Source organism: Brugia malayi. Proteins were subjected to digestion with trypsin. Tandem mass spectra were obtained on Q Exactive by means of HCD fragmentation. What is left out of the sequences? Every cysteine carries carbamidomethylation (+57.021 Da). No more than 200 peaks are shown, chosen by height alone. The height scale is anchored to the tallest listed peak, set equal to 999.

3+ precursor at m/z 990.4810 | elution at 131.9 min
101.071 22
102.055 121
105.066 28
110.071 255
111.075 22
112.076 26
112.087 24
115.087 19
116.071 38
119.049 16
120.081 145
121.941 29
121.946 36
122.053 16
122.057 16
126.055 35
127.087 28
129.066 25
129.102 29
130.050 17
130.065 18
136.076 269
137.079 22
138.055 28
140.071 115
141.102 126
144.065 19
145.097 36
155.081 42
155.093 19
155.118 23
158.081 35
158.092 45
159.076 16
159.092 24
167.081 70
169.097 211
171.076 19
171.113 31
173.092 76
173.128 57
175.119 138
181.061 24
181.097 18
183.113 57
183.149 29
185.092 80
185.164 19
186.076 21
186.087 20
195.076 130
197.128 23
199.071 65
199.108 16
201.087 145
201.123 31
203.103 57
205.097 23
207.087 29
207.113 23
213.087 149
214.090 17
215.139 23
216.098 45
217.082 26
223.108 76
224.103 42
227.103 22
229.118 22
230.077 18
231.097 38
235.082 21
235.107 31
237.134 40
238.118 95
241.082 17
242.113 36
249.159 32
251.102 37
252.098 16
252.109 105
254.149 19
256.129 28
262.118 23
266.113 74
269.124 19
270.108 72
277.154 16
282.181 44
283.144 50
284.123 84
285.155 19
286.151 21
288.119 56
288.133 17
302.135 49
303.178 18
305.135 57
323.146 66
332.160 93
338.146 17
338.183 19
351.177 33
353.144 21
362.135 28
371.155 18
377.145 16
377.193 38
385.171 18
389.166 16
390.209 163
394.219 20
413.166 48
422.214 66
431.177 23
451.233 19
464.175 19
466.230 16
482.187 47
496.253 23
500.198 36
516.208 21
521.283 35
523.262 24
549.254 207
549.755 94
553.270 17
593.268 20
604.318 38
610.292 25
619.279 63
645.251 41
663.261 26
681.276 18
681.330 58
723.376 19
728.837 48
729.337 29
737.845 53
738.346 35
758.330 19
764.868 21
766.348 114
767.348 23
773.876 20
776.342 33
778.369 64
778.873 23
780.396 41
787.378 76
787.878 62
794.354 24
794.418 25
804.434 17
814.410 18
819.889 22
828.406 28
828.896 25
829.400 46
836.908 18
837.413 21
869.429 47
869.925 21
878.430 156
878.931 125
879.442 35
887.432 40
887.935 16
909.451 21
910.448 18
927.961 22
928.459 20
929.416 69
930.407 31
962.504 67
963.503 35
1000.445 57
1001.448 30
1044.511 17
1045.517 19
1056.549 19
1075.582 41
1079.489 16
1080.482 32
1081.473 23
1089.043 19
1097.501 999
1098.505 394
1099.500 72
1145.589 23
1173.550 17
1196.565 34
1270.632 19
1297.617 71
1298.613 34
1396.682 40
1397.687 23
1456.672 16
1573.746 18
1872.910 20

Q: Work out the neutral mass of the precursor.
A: The expression (m/z − 1.00728) × 3 evaluates to 2968.421 Da.

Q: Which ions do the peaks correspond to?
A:
m/z 175.119: y1 +R
m/z 303.178: y2 +Q
m/z 390.209: y3 +S
m/z 619.279: y5 +ND
m/z 766.348: y6 +F
m/z 929.416: y7 +Y
m/z 1000.445: y8 +A
m/z 1097.501: y9 +P
m/z 549.254: y9^2
m/z 1196.565: y10 +V
m/z 1297.617: y11 +T
m/z 1396.682: y12 +V
m/z 909.451: y16^2
m/z 231.097: b2 +ET
m/z 302.135: b3 +A
m/z 431.177: b4 +E
m/z 681.276: b6 +SY
m/z 794.354: b7 +L
m/z 737.845: b14^2
m/z 1573.746: b15 +V
m/z 787.378: b15^2
m/z 836.908: b16^2 +V
m/z 887.432: b17^2 +T
m/z 158.092: y1-17
m/z 286.151: y2-17
m/z 1079.489: y9-18
m/z 1080.482: y9-17
m/z 213.087: b2-18
m/z 284.123: b3-18
m/z 413.166: b4-18
m/z 500.198: b5-18
m/z 663.261: b6-18
m/z 776.342: b7-18
m/z 1456.672: b14-18
m/z 728.837: b14-18^2
m/z 778.369: b15-18^2
m/z 828.406: b16-17^2
m/z 878.430: b17-18^2
m/z 927.961: b18-18^2
m/z 102.055: a1
m/z 203.103: a2
m/z 141.102: int(PA-28)
m/z 145.097: int(TA-28)
m/z 155.081: int(TA-18)
m/z 159.076: int(GT)
m/z 169.097: int(PA)
m/z 171.113: int(LG)
m/z 173.092: int(TA)
m/z 173.128: int(TV-28)
m/z 183.113: int(TV-18)
m/z 186.087: int(NA)
m/z 197.128: int(VP)
m/z 199.071: int(ES-18)
m/z 201.087: int(AE)
m/z 201.123: int(TV)
m/z 207.113: int(AY-28)
m/z 216.098: int(SQ)
m/z 217.082: int(ES)
m/z 223.108: int(SY-28)
m/z 230.077: int(ND)
m/z 235.107: int(AY)
m/z 237.134: int(VH)
m/z 249.159: int(YL-28)
m/z 251.102: int(SY)
m/z 252.109: int(HN)
m/z 262.118: int(FN)
m/z 270.108: int(AES-18)
m/z 277.154: int(YL)
m/z 285.155: int(NAV)
m/z 288.119: int(AES)
m/z 323.146: int(HNA)
m/z 332.160: int(PAY)
m/z 338.183: int(TVH)
m/z 351.177: int(VHN)
m/z 377.145: int(FND)
m/z 389.166: int(TAES)
m/z 422.214: int(VHNA)
m/z 464.175: int(FNDS)
m/z 593.268: int(PAYFN)
m/z 101.071: imm. Q
m/z 110.071: imm. H
m/z 112.087: imm. R-17
m/z 120.081: imm. F
m/z 136.076: imm. Y
m/z 111.075: imm. H 13C
m/z 137.079: imm. Y 13C
m/z 214.090: b2-18 13C
m/z 549.755: y9^2 13C
m/z 729.337: b14-18^2 13C
m/z 738.346: b14^2 13C
m/z 767.348: y6 13C
m/z 778.873: b15-18^2 13C
m/z 787.878: b15^2 13C
m/z 837.413: b16^2 13C
m/z 878.931: b17-18^2 13C
m/z 887.935: b17^2 13C
m/z 928.459: b18-18^2 13C
m/z 1001.448: y8 13C
m/z 1098.505: y9 13C
m/z 1099.500: y9 13C2
m/z 1298.613: y11 13C
m/z 1397.687: y12 13C

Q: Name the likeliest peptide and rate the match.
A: ETAESYLGTTVHNAVVTVPAYFNDSQR
Certainty: firm, 99%

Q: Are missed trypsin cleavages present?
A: No.

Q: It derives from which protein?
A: Bm13662, isoform a (bma-hsp-6, A0A0H5S7C6), residues 164 to 190.

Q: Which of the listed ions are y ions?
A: y1, y2, y3, y5, y6, y7, y8, y9, y10, y11, y12 and y16.